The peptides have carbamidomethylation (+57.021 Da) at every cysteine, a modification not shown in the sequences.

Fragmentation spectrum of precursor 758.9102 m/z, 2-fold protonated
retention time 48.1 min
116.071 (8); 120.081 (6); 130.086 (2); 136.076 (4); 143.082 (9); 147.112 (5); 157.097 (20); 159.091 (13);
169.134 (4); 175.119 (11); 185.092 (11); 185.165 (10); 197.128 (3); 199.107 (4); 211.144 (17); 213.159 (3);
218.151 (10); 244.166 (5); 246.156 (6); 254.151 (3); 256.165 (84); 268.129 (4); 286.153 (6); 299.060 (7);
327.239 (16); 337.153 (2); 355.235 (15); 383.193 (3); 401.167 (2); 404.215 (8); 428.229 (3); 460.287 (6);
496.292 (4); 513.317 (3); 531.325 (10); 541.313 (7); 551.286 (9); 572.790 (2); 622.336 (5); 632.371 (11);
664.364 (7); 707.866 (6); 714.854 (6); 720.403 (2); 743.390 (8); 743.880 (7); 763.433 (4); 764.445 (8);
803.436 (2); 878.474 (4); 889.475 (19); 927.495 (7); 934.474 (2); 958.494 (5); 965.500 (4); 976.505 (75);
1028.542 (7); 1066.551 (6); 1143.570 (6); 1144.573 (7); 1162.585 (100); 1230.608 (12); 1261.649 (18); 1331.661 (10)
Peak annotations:
1162.585 → y10
256.165 → b3
976.505 → y9
889.475 → y8
1261.649 → y11
327.239 → a4
355.235 → b4
159.091 → immonium W
175.119 → y1
632.371 → y6
185.165 → int. LV-CO
531.325 → y5
143.082 → b2
1144.573 → y10-H2O
541.313 → b5
246.156 → y2
286.153 → int. VW
460.287 → y4
958.494 → y9-H2O
213.159 → int. LV
513.317 → y5-H2O
572.790 → y10-H2O^2
Call: AALVWSEQTATLAR (99%)
Elemental formula: C67H109N19O21
Calculated mass: 1515.8045 Da
Matched intensity: 63%
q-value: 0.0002
Stretches of unproven order: E7-Q8, T11-L12

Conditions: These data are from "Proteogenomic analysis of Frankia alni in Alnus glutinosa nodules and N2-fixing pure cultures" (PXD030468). Derived from Frankia alni. Conditions of this sample: strain: ACN14a. Digestion: trypsin. These spectra were measured on Q Exactive HF.